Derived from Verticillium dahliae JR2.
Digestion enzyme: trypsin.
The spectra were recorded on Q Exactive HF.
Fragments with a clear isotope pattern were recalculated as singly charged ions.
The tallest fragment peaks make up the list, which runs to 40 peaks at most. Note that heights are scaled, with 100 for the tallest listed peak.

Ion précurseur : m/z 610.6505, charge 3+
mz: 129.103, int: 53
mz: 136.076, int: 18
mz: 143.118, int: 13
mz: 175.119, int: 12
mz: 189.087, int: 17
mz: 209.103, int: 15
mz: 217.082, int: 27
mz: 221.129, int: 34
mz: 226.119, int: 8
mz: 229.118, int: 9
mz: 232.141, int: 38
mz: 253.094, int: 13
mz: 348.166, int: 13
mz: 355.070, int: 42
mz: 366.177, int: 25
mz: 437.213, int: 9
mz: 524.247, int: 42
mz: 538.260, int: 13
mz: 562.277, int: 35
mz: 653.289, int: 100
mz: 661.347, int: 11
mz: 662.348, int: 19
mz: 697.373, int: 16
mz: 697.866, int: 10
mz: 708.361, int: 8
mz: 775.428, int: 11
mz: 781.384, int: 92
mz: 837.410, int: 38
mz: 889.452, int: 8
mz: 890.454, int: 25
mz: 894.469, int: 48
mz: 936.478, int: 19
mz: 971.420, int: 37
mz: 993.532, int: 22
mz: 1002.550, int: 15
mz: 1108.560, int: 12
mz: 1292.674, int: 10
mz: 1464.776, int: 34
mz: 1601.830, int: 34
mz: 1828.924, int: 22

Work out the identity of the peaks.
136.08 imm Y, 175.12 y1, 209.10 int. HA, 229.12 b2, 232.14 y2, 253.09 int. DH, 348.17 b3-H2O, 366.18 b3, 437.21 b4, 524.25 y4, 538.26 b5, 653.29 y5, 697.37 y12++, 781.38 y6, 837.41 b8, 894.47 y7, 936.48 b9, 993.53 y8, 1108.56 y9, 1292.67 y11, 1464.78 y13, 1601.83 y14

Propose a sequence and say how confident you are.
LDHATALDVLKEYEGR
Conf.: confident